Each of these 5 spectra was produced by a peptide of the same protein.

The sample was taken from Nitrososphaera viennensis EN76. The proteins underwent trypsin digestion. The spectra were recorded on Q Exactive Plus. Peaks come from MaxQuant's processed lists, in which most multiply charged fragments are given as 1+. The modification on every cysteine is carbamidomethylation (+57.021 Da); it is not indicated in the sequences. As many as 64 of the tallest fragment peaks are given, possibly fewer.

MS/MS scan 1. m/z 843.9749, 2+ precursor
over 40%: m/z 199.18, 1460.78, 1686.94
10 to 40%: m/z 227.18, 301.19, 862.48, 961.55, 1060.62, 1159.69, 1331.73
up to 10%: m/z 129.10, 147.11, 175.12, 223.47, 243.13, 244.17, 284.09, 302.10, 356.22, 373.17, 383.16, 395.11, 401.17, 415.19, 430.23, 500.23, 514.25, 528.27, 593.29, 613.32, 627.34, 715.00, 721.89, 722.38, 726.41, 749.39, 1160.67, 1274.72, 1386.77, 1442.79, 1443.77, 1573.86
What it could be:
- IIEGDVVVIRYEGPK [99%]
Peak identities: y1 at 147.11, y2 at 244.17, y3 at 301.19, y4 at 430.23, y5 at 593.29, y6 at 749.39, y7 at 862.48, y8 at 961.55, y9 at 1060.62, y10 at 1159.69, y11 at 1274.72, y12 at 1331.73, y13 at 1460.78, y14 at 1573.86, b2 at 227.18, b3 at 356.22, b5 at 528.27, b6 at 627.34, b7 at 726.41, b12 at 1386.77, y1-H2O at 129.10, y13-H2O 2+ at 721.89, y13-NH3 2+ at 722.38, a2 at 199.18, precursor at 1686.94, IE internal at 243.13, EGD-H2O internal at 284.09, EGD internal at 302.10, EGDV internal at 401.17, IEGD internal at 415.19

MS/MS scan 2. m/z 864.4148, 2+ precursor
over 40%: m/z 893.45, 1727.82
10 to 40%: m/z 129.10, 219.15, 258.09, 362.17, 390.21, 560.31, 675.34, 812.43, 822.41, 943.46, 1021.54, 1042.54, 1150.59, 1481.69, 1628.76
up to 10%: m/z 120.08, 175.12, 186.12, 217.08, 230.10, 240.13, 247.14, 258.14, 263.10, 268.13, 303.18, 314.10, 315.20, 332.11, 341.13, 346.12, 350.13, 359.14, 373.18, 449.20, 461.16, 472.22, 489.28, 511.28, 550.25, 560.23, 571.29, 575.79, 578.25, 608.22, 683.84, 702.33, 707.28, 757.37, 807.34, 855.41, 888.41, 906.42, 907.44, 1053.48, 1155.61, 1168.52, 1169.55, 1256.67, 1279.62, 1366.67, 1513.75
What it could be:
- VFDSEEKAFDAVSQR [99%]
Peak identities: y1 at 175.12, y2 at 303.18, y3 at 390.21, y4 at 489.28, y5 at 560.31, y6 at 675.34, y7 at 822.41, y8 at 893.45, y9 at 1021.54, y9 2+ at 511.28, y10 at 1150.59, y10 2+ at 575.79, y11 at 1279.62, y12 at 1366.67, y12 2+ at 683.84, y13 at 1481.69, y14 at 1628.76, b2 at 247.14, b3 at 362.17, b4 at 449.20, b5 at 578.25, b6 at 707.28, b8 at 906.42, b9 at 1053.48, b10 at 1168.52, y3-NH3 at 373.18, b5-H2O at 560.23, b8-H2O at 888.41, a2 at 219.15, a5 at 550.25, precursor-H2O 2+ at 855.41, precursor at 1727.82, SE internal at 217.08, EK-H2O internal at 240.13, EK internal at 258.14, FD internal at 263.10, DSE-H2O internal at 314.10, DSE internal at 332.11, SEE internal at 346.12, FDS internal at 350.13, imm(F) at 120.08

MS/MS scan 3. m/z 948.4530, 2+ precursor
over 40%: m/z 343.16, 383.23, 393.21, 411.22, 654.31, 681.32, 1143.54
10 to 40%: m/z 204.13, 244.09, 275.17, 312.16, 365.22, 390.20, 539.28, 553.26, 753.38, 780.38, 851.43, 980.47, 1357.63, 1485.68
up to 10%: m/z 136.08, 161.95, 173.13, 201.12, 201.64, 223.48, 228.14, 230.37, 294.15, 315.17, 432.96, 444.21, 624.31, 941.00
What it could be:
- [-17.0265]-QVTVQDVYEAVGAYDAGK [99%]
Peak identities: y2 at 204.13, y3 at 275.17, y4 at 390.20, y5 at 553.26, y6 at 624.31, y7 at 681.32, y8 at 780.38, y9 at 851.43, y10 at 980.47, y11 at 1143.54, y13 at 1357.63, y14 at 1485.68, b3 at 312.16, b4 at 411.22, b5 at 539.28, b6 at 654.31, b7 at 753.38, b3-H2O at 294.15, b4-H2O at 393.21, a4 at 383.23, VT-CO internal at 173.13, VT internal at 201.12, VQ internal at 228.14, QD internal at 244.09, VQD internal at 343.16, TVQD internal at 444.21, imm(Y) at 136.08

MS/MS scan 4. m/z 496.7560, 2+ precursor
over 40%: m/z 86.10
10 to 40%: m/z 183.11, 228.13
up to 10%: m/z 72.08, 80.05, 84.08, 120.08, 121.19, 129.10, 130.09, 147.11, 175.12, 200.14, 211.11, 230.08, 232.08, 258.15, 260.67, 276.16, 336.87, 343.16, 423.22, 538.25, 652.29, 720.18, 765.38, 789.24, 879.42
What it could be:
- LNLNDFEK [99%]
Peak identities: y1 at 147.11, y2 at 276.16, y3 at 423.22, y4 at 538.25, y5 at 652.29, y6 at 765.38, y7 at 879.42, b2 at 228.13, y1-H2O at 129.10, y1-NH3 at 130.09, y2-H2O at 258.15, b2-NH3 at 211.11, a2 at 200.14, ND internal at 230.08, LND internal at 343.16, imm(K-NH3) at 84.08, imm(L/I) at 86.10, imm(F) at 120.08

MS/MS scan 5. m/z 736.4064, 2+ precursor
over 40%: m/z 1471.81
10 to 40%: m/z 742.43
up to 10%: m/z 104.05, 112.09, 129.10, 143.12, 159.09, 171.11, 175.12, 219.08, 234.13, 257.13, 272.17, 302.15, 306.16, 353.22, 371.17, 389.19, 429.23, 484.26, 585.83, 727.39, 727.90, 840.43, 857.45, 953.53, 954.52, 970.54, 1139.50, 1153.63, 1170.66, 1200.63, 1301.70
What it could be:
- AVMSLIDSNIRPR [99%]
Peak identities: y1 at 175.12, y2 at 272.17, y6 at 742.43, y7 at 857.45, y7 2+ at 429.23, y8 at 970.54, y10 at 1170.66, y10 2+ at 585.83, y11 at 1301.70, b2 at 171.11, b3 at 302.15, b4 at 389.19, b11 at 1200.63, y7-NH3 at 840.43, y8-NH3 at 953.53, y10-NH3 at 1153.63, b4-H2O at 371.17, b5-H2O at 484.26, a2 at 143.12, precursor-H2O 2+ at 727.39, precursor at 1471.81, MS internal at 219.08, imm(M) at 104.05, imm(R-NH3) at 112.09, precursor-H2O 2+ iso1 at 727.90

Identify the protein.
Dihydroxy-acid dehydratase (ilvD, A0A060HN71).

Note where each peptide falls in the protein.
QVTVQDVYEAVGAYDAGK (156-173), AVMSLIDSNIRPR (236-248), LNLNDFEK (287-294), VFDSEEKAFDAVSQR (409-423), IIEGDVVVIRYEGPK (425-439).

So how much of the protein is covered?
69 out of 559 residues (12%).